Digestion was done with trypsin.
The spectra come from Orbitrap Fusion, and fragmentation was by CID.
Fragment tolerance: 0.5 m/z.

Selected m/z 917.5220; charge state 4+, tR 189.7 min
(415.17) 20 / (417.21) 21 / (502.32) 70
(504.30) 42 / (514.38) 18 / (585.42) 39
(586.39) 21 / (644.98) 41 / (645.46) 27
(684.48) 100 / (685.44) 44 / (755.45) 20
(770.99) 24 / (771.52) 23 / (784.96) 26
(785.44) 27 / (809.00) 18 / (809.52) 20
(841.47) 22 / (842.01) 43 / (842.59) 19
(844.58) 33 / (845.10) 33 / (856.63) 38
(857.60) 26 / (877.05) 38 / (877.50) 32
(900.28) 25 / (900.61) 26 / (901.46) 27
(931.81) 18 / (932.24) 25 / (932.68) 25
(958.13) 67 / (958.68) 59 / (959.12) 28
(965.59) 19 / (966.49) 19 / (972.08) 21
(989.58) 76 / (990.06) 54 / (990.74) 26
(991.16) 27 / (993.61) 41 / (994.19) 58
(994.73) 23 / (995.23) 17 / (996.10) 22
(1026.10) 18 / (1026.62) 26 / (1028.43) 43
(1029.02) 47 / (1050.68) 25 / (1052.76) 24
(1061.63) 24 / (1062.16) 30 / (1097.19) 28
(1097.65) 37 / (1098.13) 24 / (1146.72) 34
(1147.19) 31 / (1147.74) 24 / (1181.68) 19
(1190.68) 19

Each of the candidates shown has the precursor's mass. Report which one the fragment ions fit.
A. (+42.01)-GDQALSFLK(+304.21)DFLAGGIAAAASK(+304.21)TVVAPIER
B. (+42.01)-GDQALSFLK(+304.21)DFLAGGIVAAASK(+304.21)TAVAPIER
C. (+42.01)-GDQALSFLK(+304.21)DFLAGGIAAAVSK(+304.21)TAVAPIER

(+42.01)-GDQALSFLK(+304.21)DFLAGGIAAAVSK(+304.21)TAVAPIER, candidate C. Matched b and y ions by option: 19 for A, 19 for B and 23 for C.

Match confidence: almost certain, 99%
Peaks accounted for: y3 = 417.21, y4 = 514.38, y5 = 585.42, y6 = 684.48, y6 M+1 = 685.44, y7 = 755.45, b11^2 = 784.96, y13^2 = 809.00, b12^2 = 841.47, y14^2 = 844.58, y8 = 856.63, y8 M+1 = 857.60, b13^2 = 877.05, y15^2 = 901.46, y17^2 = 958.13, y18^2 = 993.61, b17^2 = 1026.10, b25^3 = 1028.43, b18^2 = 1061.63, b19^2 = 1097.19, b20^2 = 1146.72